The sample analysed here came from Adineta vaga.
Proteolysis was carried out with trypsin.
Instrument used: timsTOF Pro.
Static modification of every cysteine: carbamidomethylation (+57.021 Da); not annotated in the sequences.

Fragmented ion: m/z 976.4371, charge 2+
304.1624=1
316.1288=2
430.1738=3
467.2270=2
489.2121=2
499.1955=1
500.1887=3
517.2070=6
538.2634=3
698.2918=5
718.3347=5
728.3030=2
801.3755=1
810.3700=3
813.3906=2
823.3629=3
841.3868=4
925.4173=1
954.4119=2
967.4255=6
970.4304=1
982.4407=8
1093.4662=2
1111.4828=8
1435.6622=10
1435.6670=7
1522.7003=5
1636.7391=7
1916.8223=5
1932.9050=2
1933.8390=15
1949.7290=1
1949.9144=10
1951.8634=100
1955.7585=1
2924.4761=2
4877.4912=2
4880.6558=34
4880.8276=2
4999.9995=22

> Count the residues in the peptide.
Residues: 16.

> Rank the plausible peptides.
WENSPNIEGNLCAYER
Confidence: 0.99

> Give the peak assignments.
[(304.1624, "y2 +ER"), (467.2270, "y3 +Y"), (538.2634, "y4 +A"), (698.2918, "y5 +C"), (925.4173, "y7 +NL"), (982.4407, "y8 +G"), (1111.4828, "y9 +E"), (1435.6622, "y12 +PNI"), (718.3347, "y12²⁺"), (1522.7003, "y13 +S"), (1636.7391, "y14 +N"), (316.1288, "b2 +WE"), (430.1738, "b3 +N"), (517.2070, "b4 +S"), (728.3030, "b6 +PN"), (841.3868, "b7 +I"), (970.4304, "b8 +E"), (1093.4662, "y9-H2O"), (810.3700, "y14-NH3²⁺"), (499.1955, "b4-H2O"), (489.2121, "a4"), (813.3906, "a7"), (967.4255, "p-H2O²⁺"), (1951.8634, "p")]